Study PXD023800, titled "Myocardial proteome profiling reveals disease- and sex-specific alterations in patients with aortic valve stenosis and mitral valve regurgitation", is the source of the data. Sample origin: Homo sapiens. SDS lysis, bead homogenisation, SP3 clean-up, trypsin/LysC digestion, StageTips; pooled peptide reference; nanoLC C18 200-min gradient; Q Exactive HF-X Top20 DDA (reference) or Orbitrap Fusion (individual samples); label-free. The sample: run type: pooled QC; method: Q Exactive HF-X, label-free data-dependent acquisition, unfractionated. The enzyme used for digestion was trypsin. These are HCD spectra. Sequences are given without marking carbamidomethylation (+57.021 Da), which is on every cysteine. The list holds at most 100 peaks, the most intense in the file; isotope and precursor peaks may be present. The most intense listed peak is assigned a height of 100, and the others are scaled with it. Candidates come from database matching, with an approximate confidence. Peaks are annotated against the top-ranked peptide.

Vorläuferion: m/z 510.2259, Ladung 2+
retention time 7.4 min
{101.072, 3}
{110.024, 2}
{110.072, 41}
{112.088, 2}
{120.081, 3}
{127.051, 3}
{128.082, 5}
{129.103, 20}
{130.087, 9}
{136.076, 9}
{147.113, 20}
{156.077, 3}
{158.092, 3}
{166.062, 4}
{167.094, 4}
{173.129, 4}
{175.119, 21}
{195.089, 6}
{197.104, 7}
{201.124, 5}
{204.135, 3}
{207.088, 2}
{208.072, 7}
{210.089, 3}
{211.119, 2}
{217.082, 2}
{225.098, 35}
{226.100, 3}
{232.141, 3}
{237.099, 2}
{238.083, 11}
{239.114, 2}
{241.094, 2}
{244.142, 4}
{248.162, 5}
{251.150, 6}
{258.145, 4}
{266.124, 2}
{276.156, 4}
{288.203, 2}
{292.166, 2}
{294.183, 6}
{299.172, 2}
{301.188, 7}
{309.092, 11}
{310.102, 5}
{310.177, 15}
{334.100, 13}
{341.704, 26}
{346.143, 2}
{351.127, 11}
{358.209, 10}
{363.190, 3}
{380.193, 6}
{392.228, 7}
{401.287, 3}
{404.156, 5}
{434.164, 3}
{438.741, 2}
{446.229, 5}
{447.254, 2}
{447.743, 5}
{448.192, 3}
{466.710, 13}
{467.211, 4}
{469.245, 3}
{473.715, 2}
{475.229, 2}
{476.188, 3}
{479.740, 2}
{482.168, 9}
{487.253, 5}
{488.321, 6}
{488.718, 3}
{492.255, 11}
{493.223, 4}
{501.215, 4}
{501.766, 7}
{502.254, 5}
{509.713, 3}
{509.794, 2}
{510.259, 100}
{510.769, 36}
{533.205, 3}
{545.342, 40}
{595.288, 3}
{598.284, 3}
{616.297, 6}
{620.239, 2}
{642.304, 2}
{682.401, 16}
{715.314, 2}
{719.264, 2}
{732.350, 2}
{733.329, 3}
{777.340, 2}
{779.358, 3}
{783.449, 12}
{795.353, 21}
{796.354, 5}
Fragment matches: nothing assigned
First choice: no reliable match